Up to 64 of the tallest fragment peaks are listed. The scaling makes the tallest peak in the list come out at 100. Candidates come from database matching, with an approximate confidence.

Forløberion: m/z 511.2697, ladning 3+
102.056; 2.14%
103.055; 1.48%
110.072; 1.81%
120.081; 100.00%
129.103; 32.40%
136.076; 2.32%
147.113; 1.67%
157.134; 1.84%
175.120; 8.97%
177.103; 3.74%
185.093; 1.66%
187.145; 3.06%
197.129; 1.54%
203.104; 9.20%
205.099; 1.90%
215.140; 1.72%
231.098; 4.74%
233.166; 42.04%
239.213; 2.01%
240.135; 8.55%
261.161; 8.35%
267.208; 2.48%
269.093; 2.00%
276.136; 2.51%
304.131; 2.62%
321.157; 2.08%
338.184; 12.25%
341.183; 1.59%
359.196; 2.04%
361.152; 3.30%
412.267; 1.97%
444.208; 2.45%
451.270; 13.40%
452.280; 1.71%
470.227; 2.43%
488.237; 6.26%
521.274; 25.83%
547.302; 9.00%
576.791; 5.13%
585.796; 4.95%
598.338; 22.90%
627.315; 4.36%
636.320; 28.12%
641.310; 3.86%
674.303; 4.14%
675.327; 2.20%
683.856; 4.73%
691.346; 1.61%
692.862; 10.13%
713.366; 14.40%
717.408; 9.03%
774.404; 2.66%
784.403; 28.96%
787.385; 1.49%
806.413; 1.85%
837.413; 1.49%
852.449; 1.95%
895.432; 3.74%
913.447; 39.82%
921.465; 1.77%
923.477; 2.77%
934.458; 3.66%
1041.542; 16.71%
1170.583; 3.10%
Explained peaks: 102.06 immonium E, 120.08 immonium F, 136.08 immonium Y, 175.12 y1, 187.15 internal LT-CO, 197.13 internal LT-H2O, 203.10 internal TE-CO, 215.14 internal LT, 231.10 internal TE, 233.17 a2, 261.16 b2, 321.16 y2-NH3, 338.18 y2, 341.18 internal TEK-H2O, 359.20 internal TEK, 444.21 internal KEAD, 451.27 y3, 488.24 internal TEKE, 521.27 y8^2, 576.79 y9-H2O^2, 585.80 y9^2, 598.34 y4, 627.32 y10-H2O^2, 636.32 y10^2, 683.86 y11-H2O^2, 692.86 y11^2, 713.37 y5, 784.40 y6, 895.43 y7-H2O, 913.45 y7, 934.46 b8, 1041.54 y8, 1170.58 y9
Proposed sequence: FLTEKEADFLYR - 99%
Mods: none
Formula: C72H106N16O21
Explained intensity: 79%
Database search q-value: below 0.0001
Protein match: Ribonuclease R (rnr, Q728Y5)
Order taken from the database: none

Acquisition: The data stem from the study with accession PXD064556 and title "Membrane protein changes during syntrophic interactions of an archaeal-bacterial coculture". The study's record names Nitratidesulfovibrio vulgaris str. Hildenborough and Methanococcus maripaludis S2. Experimental condition: material: whole cells; medium: CCMA medium, anaerobic, 37 °C; time: stationary phase. Enzyme used for proteolysis: trypsin. Fragmentation was carried out by HCD, with Orbitrap Exploris 480 as the instrument.